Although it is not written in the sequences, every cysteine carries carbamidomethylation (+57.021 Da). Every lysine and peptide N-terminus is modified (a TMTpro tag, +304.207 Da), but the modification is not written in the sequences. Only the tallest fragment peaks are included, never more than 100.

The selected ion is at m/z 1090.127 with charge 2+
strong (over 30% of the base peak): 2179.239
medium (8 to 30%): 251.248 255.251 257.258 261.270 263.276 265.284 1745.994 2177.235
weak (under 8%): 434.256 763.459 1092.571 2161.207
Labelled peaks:
y4: 763.459
y13: 1745.994
b1: 434.256
parent: 2179.239
Best match: EPPLMFGVLQPNTK
Match confidence: 60%
Measured neutral mass: 2178.239 Da

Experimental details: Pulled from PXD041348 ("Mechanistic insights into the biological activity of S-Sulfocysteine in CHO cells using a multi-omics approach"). This sample is of Cricetulus griseus origin. Sample details: run type: fraction series; strain: CHO-K1 GS; material: cells; extract: tryptic peptides, high pH reversed-phase fraction; fraction: fraction 4. The proteins were cleaved with trypsin. Spectra from timsTOF Pro.